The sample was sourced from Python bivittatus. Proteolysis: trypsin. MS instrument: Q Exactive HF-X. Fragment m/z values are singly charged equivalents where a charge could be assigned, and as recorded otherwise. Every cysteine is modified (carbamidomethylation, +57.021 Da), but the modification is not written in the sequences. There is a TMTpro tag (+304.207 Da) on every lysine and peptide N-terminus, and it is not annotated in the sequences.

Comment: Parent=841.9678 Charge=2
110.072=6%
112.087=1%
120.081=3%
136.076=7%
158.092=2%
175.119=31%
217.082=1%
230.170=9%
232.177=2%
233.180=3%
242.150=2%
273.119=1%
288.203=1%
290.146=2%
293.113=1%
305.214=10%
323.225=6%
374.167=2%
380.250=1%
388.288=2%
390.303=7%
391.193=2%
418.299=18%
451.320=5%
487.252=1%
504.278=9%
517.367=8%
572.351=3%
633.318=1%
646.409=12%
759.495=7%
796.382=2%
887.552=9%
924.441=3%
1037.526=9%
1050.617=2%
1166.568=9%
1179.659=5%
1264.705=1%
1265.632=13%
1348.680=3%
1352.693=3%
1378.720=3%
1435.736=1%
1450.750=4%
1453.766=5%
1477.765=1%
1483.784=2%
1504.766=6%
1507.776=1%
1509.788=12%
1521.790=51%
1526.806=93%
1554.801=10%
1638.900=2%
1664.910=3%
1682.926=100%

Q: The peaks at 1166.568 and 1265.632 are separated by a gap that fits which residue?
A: Here the gap is 99.064, a match for valine (V) with its residue mass of 99.068.

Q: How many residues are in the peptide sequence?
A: A total of 11 residues.

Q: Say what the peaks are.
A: y1 = 175.12 | y2 = 290.15 | y3 = 391.19 | y4 = 504.28 | y5 = 633.32 | y6 = 796.38 | y7 = 924.44 | y8 = 1037.53 | y9 = 1166.57 | y10 = 1265.63 | b1 = 418.30 | b2 = 517.37 | b3 = 646.41 | b4 = 759.50 | b5 = 887.55 | b6 = 1050.62 | b7 = 1179.66 | y1-NH3 = 158.09 | y2-NH3 = 273.12 | y3-NH3 = 374.17 | y4-NH3 = 487.25 | a1 = 390.30 | prec = 1682.93 | imm(R-NH3) = 112.09 | imm(Y) = 136.08 | whole tag = 305.21

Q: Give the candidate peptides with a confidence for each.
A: LVEIQYELTDR
Estimated probability: 99%

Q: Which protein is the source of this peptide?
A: ARF GTPase-activating protein GIT2 (GIT2, A0A9F2REV5), residues 157 to 167.

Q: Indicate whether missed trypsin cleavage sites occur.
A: Zero.